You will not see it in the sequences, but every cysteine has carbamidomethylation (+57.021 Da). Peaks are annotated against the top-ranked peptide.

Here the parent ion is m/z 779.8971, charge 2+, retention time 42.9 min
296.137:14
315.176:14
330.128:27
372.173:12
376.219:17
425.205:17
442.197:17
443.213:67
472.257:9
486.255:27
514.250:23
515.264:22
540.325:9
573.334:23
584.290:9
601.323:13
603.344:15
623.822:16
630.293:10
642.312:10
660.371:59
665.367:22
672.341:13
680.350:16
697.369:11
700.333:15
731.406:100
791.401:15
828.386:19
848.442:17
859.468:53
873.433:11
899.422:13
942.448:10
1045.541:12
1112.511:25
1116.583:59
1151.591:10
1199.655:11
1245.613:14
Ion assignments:
mz,ion
573.334,y_5
660.371,y_6 +S
731.406,y_7 +A
859.468,y_8 +Q
1045.541,y_9 +W
1116.583,y_10 +A
1245.613,y_11 +E
443.213,b_4
514.250,b_5 +A
700.333,b_6 +W
828.386,b_7 +Q
899.422,b_8 +A
425.205,b_4-H2O
486.255,a_5
372.173,internal-ELE
Proposed peptide: AELEAWQASGLLDR (secure)
Modified residues: none | Molecular formula: C68H107N19O23 | Error: +0.6 ppm | Bonds covered: 7 of 13 | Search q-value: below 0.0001 | Protein: NADPH--hemoprotein reductase (CCNA_03159, A0A0H3CBK6) | Observed mass: 1557.780 Da

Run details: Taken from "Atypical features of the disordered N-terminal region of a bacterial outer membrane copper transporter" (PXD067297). The biological source of the sample is Caulobacter vibrioides NA1000. The sample: strain: NA1000; medium: PYE. Protein digestion was performed with trypsin. Instrument of acquisition: timsTOF Pro.